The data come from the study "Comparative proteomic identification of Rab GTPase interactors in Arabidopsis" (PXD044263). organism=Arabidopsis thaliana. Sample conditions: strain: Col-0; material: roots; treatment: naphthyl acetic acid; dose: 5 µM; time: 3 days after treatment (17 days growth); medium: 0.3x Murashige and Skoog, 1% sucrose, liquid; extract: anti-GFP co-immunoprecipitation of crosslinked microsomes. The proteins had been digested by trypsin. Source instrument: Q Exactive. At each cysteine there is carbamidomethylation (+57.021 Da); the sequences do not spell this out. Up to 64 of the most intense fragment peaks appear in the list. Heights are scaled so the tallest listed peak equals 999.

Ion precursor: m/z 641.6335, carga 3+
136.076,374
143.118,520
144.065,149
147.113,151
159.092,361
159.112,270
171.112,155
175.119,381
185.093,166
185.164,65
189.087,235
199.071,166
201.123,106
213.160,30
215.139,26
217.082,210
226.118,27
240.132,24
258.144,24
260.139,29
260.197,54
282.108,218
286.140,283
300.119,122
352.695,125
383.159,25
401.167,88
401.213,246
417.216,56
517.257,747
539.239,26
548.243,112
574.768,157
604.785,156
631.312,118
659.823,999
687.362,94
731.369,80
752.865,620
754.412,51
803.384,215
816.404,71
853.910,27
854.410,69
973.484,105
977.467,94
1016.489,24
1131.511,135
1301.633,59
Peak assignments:
| m/z | ion |
|---|---|
| 175.119 | y(1) +R |
| 401.213 | y(3) +PE |
| 352.695 | y(5)^2 +FR |
| 417.216 | y(6)^2 +E |
| 517.257 | y(8)^2 +AE |
| 574.768 | y(9)^2 +D |
| 631.312 | y(10)^2 +I |
| 659.823 | y(11)^2 +G |
| 752.865 | y(12)^2 +W |
| 803.384 | y(13)^2 +T |
| 853.910 | y(14)^2 +T |
| 217.082 | b(2) +DT |
| 687.362 | y(5)-NH3 |
| 816.404 | y(6)-NH3 |
| 1016.489 | y(8)-NH3 |
| 1131.511 | y(9)-NH3 |
| 199.071 | b(2)-H2O |
| 300.119 | b(3)-H2O |
| 401.167 | b(4)-H2O |
| 189.087 | a(2) |
| 143.118 | internal-GI-CO |
| 171.112 | internal-GI |
| 286.140 | internal-GID |
| 159.092 | W immonium |
Proposed peptide: DTTTWGIDAEEFRPER
How sure: firm
PTMs: none | Residues the ladder does not order: D1-T2, A9-E10, F12-R13, P14-E15